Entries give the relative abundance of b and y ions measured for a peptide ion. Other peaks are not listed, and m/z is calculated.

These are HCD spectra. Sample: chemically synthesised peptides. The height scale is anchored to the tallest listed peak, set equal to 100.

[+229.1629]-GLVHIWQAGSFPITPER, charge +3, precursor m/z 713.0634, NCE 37
318.705 100 <b_4++>
499.344 86 <b_3>
636.403 74 <b_4>
713.396 62 <b_11++>
712.399 57 <y_6>
1074.558 39 <y_10>
1003.521 34 <y_9>
532.316 32 <b_7++>
375.247 26 <b_5++>
749.487 24 <b_5>
175.119 20 <y_1>
1202.616 20 <y_11>
400.276 19 <b_2>
1388.696 15 <y_12>
468.287 13 <b_6++>
567.835 12 <b_8++>
401.214 11 <y_3>
859.467 10 <y_7>
946.499 10 <y_8>
502.262 8 <y_4>
596.345 7 <b_9++>
615.346 5 <y_5>
935.566 4 <b_6>
356.703 3 <y_6++>
287.192 2 <b_1>
639.861 2 <b_10++>
1501.780 2 <y_13>
1063.625 1 <b_7>

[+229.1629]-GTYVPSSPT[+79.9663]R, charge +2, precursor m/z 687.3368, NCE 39
650.371 100 <b_4>
551.303 74 <b_3>
175.119 68 <y_1>
388.239 21 <b_2>
287.192 18 <b_1>
921.488 16 <b_7>
834.456 14 <b_6>
1199.555 2 <b_9>

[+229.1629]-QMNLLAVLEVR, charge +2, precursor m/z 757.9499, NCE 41
274.187 100 <y_2>
175.119 84 <y_1>
900.517 76 <b_6>
716.396 75 <b_4>
358.229 61 <b_1>
603.312 61 <b_3>
829.480 55 <b_5>
686.420 36 <y_6>
1157.671 33 <y_10>
999.586 29 <b_7>
489.269 23 <b_2>
1026.631 20 <y_9>
516.314 11 <y_4>
615.382 11 <y_5>
912.588 9 <y_8>
1241.713 7 <b_9>
403.230 6 <y_3>
1112.670 6 <b_8>

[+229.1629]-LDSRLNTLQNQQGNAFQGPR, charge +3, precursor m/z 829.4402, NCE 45
458.281 100 <b_2>
846.422 53 <y_8>
329.193 42 <y_3>
175.119 36 <y_1>
343.254 31 <b_1>
635.869 30 <b_9++>
974.480 29 <y_9>
604.320 24 <y_5>
545.313 22 <b_3>
675.357 22 <y_6>
1216.582 22 <y_11>
272.172 21 <y_2>
457.252 21 <y_4>
515.298 20 <b_7++>
692.891 20 <b_10++>
701.414 19 <b_4>
571.840 16 <b_8++>
1102.539 16 <y_10>
1015.534 15 <b_16++>
351.211 13 <b_4++>
789.400 13 <y_7>
1344.640 13 <y_12>
756.920 12 <b_11++>
906.482 11 <b_14++>
464.774 9 <b_6++>
1015.020 9 <y_18++>
849.460 8 <b_13++>
820.950 7 <b_12++>
1142.673 7 <b_8>
165.100 6 <y_3++>
1029.589 6 <b_7>
1457.724 6 <y_13>
814.498 5 <b_5>
1270.732 5 <b_9>
1384.775 5 <b_10>
1156.601 4 <b_19++>
1558.772 3 <y_14>
1672.815 3 <y_15>
395.204 2 <y_7++>
1512.833 2 <b_11>

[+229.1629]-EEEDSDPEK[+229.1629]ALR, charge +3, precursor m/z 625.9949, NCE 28
471.800 100 <y_6++>
934.384 17 <b_6>
572.830 7 <y_8++>
175.119 3 <y_1>
358.753 3 <y_4++>
732.325 3 <b_4>

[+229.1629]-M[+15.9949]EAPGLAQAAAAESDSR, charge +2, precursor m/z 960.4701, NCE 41
262.151 100 <y_2>
175.119 16 <y_1>
1343.655 13 <y_14>
464.210 12 <y_4>
506.248 9 <b_2>
877.401 6 <y_9>
577.285 5 <b_3>
806.364 5 <y_8>
1076.497 5 <y_11>
1414.692 5 <y_15>
664.290 4 <y_6>
735.327 4 <y_7>
377.206 3 <b_1>
731.360 3 <b_5>
844.444 3 <b_6>
1005.460 3 <y_10>
1246.602 3 <y_13>
377.178 2 <y_3>
593.253 2 <y_5>
915.481 2 <b_7>
1189.581 2 <y_12>
1543.735 2 <y_16>

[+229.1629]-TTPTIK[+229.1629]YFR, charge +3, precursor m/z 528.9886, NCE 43
175.119 100 <y_1>
529.318 74 <b_3>
528.824 58 <y_6++>
432.266 26 <b_2>
550.858 20 <b_6++>
331.218 19 <b_1>
577.350 15 <y_7++>
630.366 11 <b_4>
322.187 6 <y_2>
627.874 6 <y_8++>
485.251 5 <y_3>
1153.693 5 <y_7>
632.389 4 <b_7++>
743.450 4 <b_5>
705.924 3 <b_8++>
478.300 2 <y_5++>
842.509 2 <y_4>
421.758 1 <y_4++>
955.593 1 <y_5>
1056.640 1 <y_6>

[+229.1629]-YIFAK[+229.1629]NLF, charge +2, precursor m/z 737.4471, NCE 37
393.234 100 <b_1>
598.366 79 <b_6++>
506.318 72 <b_2>
968.577 70 <y_6>
1081.681 58 <b_5>
653.386 54 <b_3>
724.423 47 <b_4>
821.508 45 <y_5>
654.908 37 <b_7++>
750.471 35 <y_4>
541.344 32 <b_5++>
166.086 3 <y_1>

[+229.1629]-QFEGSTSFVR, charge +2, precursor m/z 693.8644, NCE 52
175.119 100 <y_1>
358.229 98 <b_1>
505.297 42 <b_2>
634.340 31 <b_3>
691.361 25 <b_4>
778.393 13 <b_5>
274.187 11 <y_2>
508.288 6 <y_4>
421.256 5 <y_3>
753.389 5 <y_7>
879.441 3 <b_6>
609.336 2 <y_5>

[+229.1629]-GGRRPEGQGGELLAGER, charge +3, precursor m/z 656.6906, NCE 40
175.119 100 <y_1>
655.842 72 <b_11++>
897.476 69 <b_16++>
1312.649 37 <y_13>
1086.554 35 <y_11>
712.384 30 <b_12++>
901.474 25 <y_9>
658.388 23 <y_6>
768.926 22 <b_13++>
441.759 19 <b_6++>
432.220 18 <y_4>
545.304 17 <y_5>
832.955 17 <b_15++>
844.452 14 <y_8>
804.444 13 <b_14++>
328.711 12 <b_4++>
656.828 12 <y_13++>
734.879 11 <y_14++>
361.183 9 <y_3>
500.314 8 <b_3>
591.320 8 <b_10++>
787.431 8 <y_7>
1029.532 7 <y_10>
470.270 6 <b_7++>
1215.596 6 <y_12>
344.213 4 <b_2>
250.661 3 <b_3++>
287.192 3 <b_1>
304.162 3 <y_2>
562.810 3 <b_9++>
841.440 3 <y_16++>
812.929 2 <y_15++>

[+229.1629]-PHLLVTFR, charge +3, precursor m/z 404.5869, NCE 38
464.282 100 <b_2>
522.303 39 <y_4>
232.645 31 <b_2++>
635.388 29 <y_5>
175.119 26 <y_1>
423.235 23 <y_3>
577.366 13 <b_3>
289.187 9 <b_3++>
322.187 7 <y_2>
327.223 4 <b_1>
748.472 4 <y_6>
345.729 1 <b_4++>
690.450 1 <b_4>

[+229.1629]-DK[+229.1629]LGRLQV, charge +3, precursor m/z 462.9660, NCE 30
521.850 100 <y_7++>
408.273 67 <b_3++>
345.197 50 <b_1>
571.377 48 <b_6++>
351.731 45 <b_2++>
436.784 33 <b_4++>
118.086 26 <y_1>
514.834 19 <b_5++>
515.330 17 <y_4>
572.352 14 <y_5>
685.436 14 <y_6>
246.145 12 <y_2>
343.221 10 <y_6++>
359.229 2 <y_3>